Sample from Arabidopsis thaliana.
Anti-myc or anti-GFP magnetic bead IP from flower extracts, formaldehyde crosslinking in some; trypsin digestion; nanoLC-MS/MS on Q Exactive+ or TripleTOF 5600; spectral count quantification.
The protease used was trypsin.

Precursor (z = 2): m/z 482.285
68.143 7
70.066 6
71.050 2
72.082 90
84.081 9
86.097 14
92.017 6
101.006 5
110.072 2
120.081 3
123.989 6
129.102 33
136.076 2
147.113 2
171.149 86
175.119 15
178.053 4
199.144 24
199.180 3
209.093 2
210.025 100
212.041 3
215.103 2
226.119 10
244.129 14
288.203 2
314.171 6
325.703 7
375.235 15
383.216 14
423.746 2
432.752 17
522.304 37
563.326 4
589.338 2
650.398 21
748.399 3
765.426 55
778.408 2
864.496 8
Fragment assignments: 72.08 = immonium V | 84.08 = immonium K-NH3 | 86.10 = immonium L/I | 120.08 = immonium F | 171.15 = a2 | 175.12 = y1 | 199.14 = b2 | 215.10 = internal VD | 244.13 = internal DK | 288.20 = y2 | 314.17 = b3 | 325.70 = y5^2 | 375.24 = y3 | 383.22 = y6^2 | 423.75 = y7-H2O^2 | 432.75 = y7^2 | 522.30 = y4 | 589.34 = b5 | 650.40 = y5 | 748.40 = y6-NH3 | 765.43 = y6 | 864.50 = y7
Assignment: VVDKFSIR - almost certain, 99%
Elemental formula: C44H74N12O12
Intensity explained: 69%
Bond coverage: 7 of 7
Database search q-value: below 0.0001
Measured neutral mass: 962.555 Da